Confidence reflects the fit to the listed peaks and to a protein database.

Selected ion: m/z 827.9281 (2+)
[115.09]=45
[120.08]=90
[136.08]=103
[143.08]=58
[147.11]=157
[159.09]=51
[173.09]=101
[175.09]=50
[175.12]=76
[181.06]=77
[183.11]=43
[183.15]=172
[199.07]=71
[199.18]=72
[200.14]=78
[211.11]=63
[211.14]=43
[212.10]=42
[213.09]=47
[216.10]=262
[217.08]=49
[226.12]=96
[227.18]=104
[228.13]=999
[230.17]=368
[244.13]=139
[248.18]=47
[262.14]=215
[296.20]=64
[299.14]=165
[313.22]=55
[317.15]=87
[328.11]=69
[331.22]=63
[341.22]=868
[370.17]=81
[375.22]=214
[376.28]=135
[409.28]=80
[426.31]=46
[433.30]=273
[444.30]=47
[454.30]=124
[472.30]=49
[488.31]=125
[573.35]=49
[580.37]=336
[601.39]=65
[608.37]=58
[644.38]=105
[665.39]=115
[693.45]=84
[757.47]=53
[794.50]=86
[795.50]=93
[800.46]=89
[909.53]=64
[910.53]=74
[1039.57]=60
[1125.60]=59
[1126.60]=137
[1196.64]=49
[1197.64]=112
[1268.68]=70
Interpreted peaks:
y1 +K(tmt) 376.28
y2 +G 433.30
y3 +F 580.37
y4 +I 693.45
y5 +T 794.50
y6 +D 909.53
y8 +SE 1125.60
y9 +A 1196.64
b2 +SQ 216.10
b3 +T 317.15
b2-17 199.07
b3-18 299.14
b4-18 370.17
TAA-18 internal 226.12
TAA internal 244.13
immonium F 120.08
whole tag 230.17
y6+i 910.53
Proposed sequence: SQTAAASEDTIFGK(tmt) (prob. 99%)
Mods: a TMT 6/10/11-plex tag on K14
Theoretical neutral mass: 1653.8413 Da
Precursor error: +0.2 ppm
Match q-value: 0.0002
Taxon: Drosophila melanogaster
Precursor neutral mass: 1653.842 Da

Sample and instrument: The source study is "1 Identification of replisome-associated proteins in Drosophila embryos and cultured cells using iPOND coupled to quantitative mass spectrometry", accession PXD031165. The sample material stems from Drosophila melanogaster. Recorded for this sample: extract: iPOND streptavidin pull-down of EdU-labelled nascent chromatin; multiplexed conditions: EdU pulse and thymidine chase replicates. Digest: trypsin. For these spectra the fragmentation method was HCD.